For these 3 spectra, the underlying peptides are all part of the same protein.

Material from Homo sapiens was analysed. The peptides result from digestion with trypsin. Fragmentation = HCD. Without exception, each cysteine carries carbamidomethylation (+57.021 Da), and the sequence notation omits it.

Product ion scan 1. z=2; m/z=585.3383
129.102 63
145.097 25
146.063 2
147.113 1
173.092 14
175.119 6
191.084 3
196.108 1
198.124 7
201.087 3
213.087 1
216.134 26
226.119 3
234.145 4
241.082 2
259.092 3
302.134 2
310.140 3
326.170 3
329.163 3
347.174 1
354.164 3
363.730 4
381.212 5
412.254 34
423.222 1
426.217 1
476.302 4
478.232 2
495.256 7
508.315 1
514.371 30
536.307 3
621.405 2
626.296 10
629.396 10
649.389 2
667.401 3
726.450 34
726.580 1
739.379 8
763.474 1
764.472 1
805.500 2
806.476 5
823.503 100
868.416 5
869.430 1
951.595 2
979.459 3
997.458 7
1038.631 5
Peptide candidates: {"MSKPPDLLLR": "99%"}
What each peak is: [(823.503, "y(7)"), (726.450, "y(6)"), (412.254, "y(7)++"), (514.371, "y(4)"), (216.134, "internal-SK"), (629.396, "y(5)"), (198.124, "internal-SK-H2O"), (175.119, "y(1)"), (1038.631, "y(9)"), (806.476, "y(7)-NH3"), (363.730, "y(6)++"), (476.302, "y(8)++"), (310.140, "internal-PPD"), (536.307, "internal-PPDLL"), (329.163, "b(3)-H2O"), (191.084, "a(2)"), (326.170, "internal-PDL"), (951.595, "y(8)"), (649.389, "internal-PPDLLL"), (213.087, "internal-PD"), (426.217, "b(4)-H2O"), (423.222, "internal-PPDL"), (347.174, "b(3)")]

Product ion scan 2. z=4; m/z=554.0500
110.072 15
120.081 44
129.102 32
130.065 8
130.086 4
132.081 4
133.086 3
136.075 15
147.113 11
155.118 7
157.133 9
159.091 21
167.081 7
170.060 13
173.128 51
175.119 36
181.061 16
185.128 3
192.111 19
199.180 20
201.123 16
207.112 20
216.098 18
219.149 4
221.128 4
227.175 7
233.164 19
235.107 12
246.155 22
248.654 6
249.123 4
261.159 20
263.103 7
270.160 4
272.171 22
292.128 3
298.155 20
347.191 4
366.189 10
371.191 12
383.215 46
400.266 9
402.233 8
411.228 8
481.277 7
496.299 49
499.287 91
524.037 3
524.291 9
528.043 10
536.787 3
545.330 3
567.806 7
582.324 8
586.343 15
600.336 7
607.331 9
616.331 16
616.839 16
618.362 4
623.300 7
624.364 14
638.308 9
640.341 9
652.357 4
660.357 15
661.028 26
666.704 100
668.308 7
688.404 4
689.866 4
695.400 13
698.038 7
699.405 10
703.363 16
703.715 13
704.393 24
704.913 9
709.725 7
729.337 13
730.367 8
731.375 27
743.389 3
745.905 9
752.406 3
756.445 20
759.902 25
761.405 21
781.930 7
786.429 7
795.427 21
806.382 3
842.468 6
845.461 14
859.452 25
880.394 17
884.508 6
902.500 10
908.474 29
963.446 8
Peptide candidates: {"SQGTRFEATSRALLAQLHAR": "99%"}
What each peak is: [(666.704, "y(18)+++"), (496.299, "y(4)"), (383.215, "y(3)"), (120.081, "F immonium"), (175.119, "y(1)"), (859.452, "b(16)++"), (759.902, "b(14)++"), (246.155, "y(2)"), (795.427, "b(15)++"), (192.111, "y(3)++"), (216.098, "b(2)"), (703.363, "b(13)++"), (110.072, "H immonium"), (624.364, "y(5)"), (695.400, "y(6)"), (366.189, "y(3)-NH3"), (607.331, "y(5)-NH3"), (638.308, "b(12)-NH3++"), (842.468, "y(15)++"), (248.654, "y(4)++"), (270.160, "y(7)+++"), (618.362, "y(11)++"), (806.382, "b(7)")]

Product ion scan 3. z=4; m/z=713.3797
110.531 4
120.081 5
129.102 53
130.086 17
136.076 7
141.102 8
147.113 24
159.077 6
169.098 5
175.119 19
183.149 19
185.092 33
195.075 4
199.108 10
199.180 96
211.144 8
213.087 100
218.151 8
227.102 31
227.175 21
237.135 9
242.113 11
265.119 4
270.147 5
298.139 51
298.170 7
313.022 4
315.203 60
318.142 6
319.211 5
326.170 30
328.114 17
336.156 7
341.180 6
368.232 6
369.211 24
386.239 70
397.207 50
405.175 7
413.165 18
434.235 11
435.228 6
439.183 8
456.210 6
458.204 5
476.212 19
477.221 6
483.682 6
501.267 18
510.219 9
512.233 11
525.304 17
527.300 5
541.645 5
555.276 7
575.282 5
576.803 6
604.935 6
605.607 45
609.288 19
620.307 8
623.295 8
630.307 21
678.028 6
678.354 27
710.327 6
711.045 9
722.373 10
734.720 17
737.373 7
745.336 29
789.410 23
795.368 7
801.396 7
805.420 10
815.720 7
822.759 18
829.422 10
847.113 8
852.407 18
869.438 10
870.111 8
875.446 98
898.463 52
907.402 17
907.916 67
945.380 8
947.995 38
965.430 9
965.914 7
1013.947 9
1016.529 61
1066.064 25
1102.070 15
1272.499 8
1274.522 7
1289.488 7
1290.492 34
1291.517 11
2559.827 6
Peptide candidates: {"LLSATYAVHVWNKKSQGTRFEATSR": "99%"}
What each peak is: [(875.446, "y(23)+++"), (199.180, "a(2)"), (1016.529, "y(17)++"), (898.463, "y(15)++"), (947.995, "y(16)++"), (678.354, "b(12)++"), (1066.064, "y(18)++"), (227.175, "b(2)"), (175.119, "y(1)"), (822.759, "y(21)+++"), (734.720, "y(19)+++"), (434.235, "y(4)"), (805.420, "y(14)++"), (711.045, "y(18)+++"), (620.307, "y(11)++"), (136.076, "Y immonium"), (336.156, "internal-ATY"), (318.142, "internal-ATY-H2O"), (678.028, "y(17)+++"), (120.081, "F immonium")]

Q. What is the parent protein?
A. Lactosylceramide 4-alpha-galactosyltransferase (A4GALT, Q9NPC4).

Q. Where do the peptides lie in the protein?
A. MSKPPDLLLR (1-10), LLSATYAVHVWNKKSQGTRFEATSR (307-331), SQGTRFEATSRALLAQLHAR (321-340).

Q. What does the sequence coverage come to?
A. Residues covered: 44; residues in the protein: 353; coverage: 12%.